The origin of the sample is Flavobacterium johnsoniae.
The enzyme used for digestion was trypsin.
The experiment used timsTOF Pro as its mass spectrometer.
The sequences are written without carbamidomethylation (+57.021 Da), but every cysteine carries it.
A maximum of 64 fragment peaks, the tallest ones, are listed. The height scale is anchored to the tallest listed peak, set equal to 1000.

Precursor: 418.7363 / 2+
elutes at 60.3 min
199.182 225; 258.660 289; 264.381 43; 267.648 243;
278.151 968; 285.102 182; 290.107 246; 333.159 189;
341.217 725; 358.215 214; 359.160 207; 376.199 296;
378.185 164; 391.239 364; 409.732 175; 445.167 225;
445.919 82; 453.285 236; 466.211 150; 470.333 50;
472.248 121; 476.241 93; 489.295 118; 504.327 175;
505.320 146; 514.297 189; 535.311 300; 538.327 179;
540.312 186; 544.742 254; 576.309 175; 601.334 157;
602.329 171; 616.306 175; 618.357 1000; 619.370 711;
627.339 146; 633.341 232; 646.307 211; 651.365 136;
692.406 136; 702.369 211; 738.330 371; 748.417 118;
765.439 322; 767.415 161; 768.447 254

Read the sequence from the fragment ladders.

The precursor, m/z 418.7363 with charge state 2+, has neutral mass 835.458 Da.

Series: y; read from: C-terminus; start: water plus a proton (19.018):
y2 278.151: +259.133 = possibly K + M
y3 391.239: +113.088 = L/I
y4 504.327: +113.088 = L/I
y5 618.357: +114.030 = N
y6 765.439: +147.082 = F
Interval from the last y ion to the full peptide (MH+): 71.03 = A

From these steps alone: AFNLL[259.133 Da]. L stands for leucine or isoleucine, which have the same mass.

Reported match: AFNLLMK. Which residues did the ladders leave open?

259.133 = MK (calculated 259.135)
Whole peptide: calculated 835.463 Da, measured 835.458.

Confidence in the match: almost certain
Explained peaks: 278.151 y2 +MK, 391.239 y3 +L, 504.327 y4 +L, 618.357 y5 +N, 765.439 y6 +F, 333.159 b3 +AFN, 601.334 y5-NH3, 748.417 y6-NH3, 409.732 prec-H2O++, 358.215 int LLM